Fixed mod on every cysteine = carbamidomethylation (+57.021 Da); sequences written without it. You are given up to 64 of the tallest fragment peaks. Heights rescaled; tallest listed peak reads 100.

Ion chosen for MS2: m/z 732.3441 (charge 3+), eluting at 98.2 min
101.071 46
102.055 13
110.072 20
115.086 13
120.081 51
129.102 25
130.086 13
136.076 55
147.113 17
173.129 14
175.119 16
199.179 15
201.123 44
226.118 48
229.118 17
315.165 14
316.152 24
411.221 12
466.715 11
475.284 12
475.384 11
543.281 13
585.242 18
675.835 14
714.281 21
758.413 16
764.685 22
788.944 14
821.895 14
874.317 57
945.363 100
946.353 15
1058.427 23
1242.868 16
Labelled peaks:
175.12 → y1
585.24 → y4
714.28 → y5
874.32 → y6
945.36 → y7
1058.43 → y8
229.12 → b2
316.15 → b3
543.28 → b5
411.22 → b4-H2O
201.12 → a2
226.12 → int(PQ)
315.17 → int(SLN)
101.07 → Imm-Q
102.06 → Imm-E
136.08 → Imm-Y
Likeliest peptide: LDSLNPQLQQLACECYSR
Match confidence: near certain, 99%
Formula: C91H147N27O32S2; Explained intensity: 63%; Bonds covered: 9 of 17; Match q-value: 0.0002; Source protein: Proline-, glutamic acid- and leucine-rich protein 1 (Pelp1, Q9DBD5); Location: 225-242; Protein's organism: Mus musculus; Neutral mass: 2194.010 Da; Residues the ladder does not order: L1-D2, L4-N5, P6-Q10, C15-S17

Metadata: In terms of species, the sample is from Mus musculus. Endogenous KAT6B was tagged at its N-terminus with FLAG-HA by CRISPR editing in mouse E14 embryonic stem cells, and KAT6B with its associated proteins was purified from nuclear extract by anti-FLAG affinity purification to identify interaction partners. Three replicate purifications were analysed. Sample conditions: strain: E14 embryonic stem cells; material: nuclear extract; genotype: endogenous N-terminal FLAG-HA-tagged Kat6b; treatment: FLAG affinity purification, bait KAT6B; extract: anti-FLAG pull-down eluate, in-gel trypsin digest. The digest was prepared with trypsin. Instrument used: Orbitrap Fusion Lumos. Fragmentation used: HCD.